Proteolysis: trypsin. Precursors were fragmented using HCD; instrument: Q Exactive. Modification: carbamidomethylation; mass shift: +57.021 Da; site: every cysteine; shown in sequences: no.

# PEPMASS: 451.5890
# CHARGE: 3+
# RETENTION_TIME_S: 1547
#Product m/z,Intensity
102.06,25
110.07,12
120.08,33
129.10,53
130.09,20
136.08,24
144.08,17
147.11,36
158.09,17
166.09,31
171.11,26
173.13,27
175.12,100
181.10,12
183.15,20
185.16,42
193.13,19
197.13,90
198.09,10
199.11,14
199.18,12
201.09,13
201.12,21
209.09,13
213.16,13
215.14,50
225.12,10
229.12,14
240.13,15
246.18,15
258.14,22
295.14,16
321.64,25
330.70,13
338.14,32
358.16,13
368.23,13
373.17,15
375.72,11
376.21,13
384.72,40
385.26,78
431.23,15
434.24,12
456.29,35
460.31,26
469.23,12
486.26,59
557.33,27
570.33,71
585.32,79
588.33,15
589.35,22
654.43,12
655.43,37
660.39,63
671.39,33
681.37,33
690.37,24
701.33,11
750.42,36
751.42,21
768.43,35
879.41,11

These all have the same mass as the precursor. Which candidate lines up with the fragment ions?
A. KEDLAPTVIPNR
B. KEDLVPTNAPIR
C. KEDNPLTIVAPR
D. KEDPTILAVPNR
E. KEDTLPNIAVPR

The answer is B. Matched ions (b and y): 4 for A, 12 for B, 3 for C, 3 for D and 3 for E.

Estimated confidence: 0.99
What each peak is:
| m/z | ion |
|---|---|
| 175.12 | y1 |
| 385.26 | y3 |
| 193.13 | y3(2+) |
| 456.29 | y4 |
| 570.33 | y5 |
| 671.39 | y6 |
| 768.43 | y7 |
| 384.72 | y7(2+) |
| 258.14 | b2 |
| 373.17 | b3 |
| 486.26 | b4 |
| 585.32 | b5 |
| 158.09 | y1-NH3 |
| 368.23 | y3-NH3 |
| 750.42 | y7-H2O |
| 375.72 | y7-H2O(2+) |
| 240.13 | b2-H2O |
| 469.23 | b4-NH3 |
| 557.33 | a5 |
| 171.11 | internal PT-CO |
| 181.10 | internal PT-H2O |
| 185.16 | internal LV-CO |
| 197.13 | internal VP |
| 199.11 | internal PT |
| 201.12 | internal DL-CO |
| 213.16 | internal LV |
| 229.12 | internal DL |
| 358.16 | internal EDL |
| 102.06 | immonium E |